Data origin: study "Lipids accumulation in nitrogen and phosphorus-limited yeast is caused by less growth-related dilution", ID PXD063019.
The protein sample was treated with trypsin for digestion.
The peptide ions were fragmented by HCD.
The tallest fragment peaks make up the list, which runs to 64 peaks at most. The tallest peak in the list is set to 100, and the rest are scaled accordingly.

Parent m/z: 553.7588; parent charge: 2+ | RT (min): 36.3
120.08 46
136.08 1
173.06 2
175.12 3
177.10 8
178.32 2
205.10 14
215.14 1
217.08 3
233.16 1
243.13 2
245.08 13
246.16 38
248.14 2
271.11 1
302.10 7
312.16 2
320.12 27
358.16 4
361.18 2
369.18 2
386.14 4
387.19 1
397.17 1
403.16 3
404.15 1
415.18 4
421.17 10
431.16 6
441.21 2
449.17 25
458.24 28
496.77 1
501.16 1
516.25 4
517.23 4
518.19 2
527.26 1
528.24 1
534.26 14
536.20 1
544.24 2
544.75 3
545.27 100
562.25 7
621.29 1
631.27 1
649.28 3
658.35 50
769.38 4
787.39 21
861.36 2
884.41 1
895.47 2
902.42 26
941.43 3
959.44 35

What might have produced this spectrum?
FGDEISPDAR
How sure: 99%

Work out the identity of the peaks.
120.08 [imm. F], 173.06 [internal GD], 175.12 [y1], 177.10 [a2], 205.10 [b2], 215.14 [internal EI-CO], 217.08 [internal DE-CO], 243.13 [internal EI], 245.08 [internal DE], 246.16 [y2], 302.10 [internal GDE], 320.12 [b3], 358.16 [internal DEI], 361.18 [y3], 415.18 [internal GDEI], 421.17 [a4], 431.16 [b4-H2O], 441.21 [y4-NH3], 449.17 [b4], 458.24 [y4], 527.26 [y5-H2O], 528.24 [y5-NH3], 534.26 [a5], 544.24 [b5-H2O], 544.75 [p-H2O^2], 545.27 [y5], 562.25 [b5], 621.29 [a6], 631.27 [b6-H2O], 649.28 [b6], 658.35 [y6], 769.38 [y7-H2O], 787.39 [y7], 861.36 [b8], 884.41 [y8-H2O], 902.42 [y8], 941.43 [y9-H2O], 959.44 [y9]

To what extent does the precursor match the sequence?
Compared with the calculated m/z (553.7593), the error amounts to -0.9 ppm.

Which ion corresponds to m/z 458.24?
What appears at m/z 458.24 is y4, namely the last 4 residues (PDAR), charge 1+.

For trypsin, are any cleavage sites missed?
Count: 0.

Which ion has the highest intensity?
For m/z 545.27, the assignment is y5: the last 5 residues (SPDAR), charge 1+.